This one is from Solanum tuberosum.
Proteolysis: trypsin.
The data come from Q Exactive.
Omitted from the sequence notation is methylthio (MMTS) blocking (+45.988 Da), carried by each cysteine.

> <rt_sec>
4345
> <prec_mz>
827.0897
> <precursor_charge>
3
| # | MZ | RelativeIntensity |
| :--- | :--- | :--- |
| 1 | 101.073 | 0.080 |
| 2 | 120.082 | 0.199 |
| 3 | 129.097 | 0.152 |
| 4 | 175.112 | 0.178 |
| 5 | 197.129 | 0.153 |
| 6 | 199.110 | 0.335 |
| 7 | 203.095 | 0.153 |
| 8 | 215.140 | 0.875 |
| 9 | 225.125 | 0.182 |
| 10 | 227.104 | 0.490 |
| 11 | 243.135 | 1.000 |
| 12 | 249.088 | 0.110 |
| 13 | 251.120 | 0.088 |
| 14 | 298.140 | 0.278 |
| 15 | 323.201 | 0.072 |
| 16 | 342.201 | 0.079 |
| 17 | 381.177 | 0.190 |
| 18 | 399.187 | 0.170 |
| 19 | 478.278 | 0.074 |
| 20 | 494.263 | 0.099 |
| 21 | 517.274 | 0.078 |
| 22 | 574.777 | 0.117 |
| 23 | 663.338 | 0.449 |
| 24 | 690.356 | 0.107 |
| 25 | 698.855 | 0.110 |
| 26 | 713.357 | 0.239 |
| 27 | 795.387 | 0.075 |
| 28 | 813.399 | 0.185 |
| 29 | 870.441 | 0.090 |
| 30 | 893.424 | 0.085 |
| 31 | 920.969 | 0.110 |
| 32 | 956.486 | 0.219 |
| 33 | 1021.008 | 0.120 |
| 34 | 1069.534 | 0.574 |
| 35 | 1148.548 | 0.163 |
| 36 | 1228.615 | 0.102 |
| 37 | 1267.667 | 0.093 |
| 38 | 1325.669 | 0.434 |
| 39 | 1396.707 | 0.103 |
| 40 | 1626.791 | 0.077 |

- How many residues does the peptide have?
  It has 22 residues.

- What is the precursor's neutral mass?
  In daltons, 2478.247, from (m/z − 1.00728) × 3.

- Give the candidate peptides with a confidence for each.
  ELVPEATITEAPPKEEVENVER (very high)

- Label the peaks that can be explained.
  b_2+ = 243.135, a_2+ = 215.140, y_19++ = 1069.534, internal-PE = 227.104, y_11++ = 663.338, y_11+ = 1325.669, internal-PE-CO = 199.110, internal-PEA = 298.140, y_19+++ = 713.357, y_17++ = 956.486, b_2-H2O+ = 225.125, internal-PEAT = 399.187, internal-VP = 197.129, y_18++ = 1021.008, y_16++ = 920.969, y_12++ = 698.855, y_12+ = 1396.707, y_10+ = 1228.615, y_15++ = 870.441, b_3+ = 342.201, y_4+ = 517.274, y_14+ = 1626.791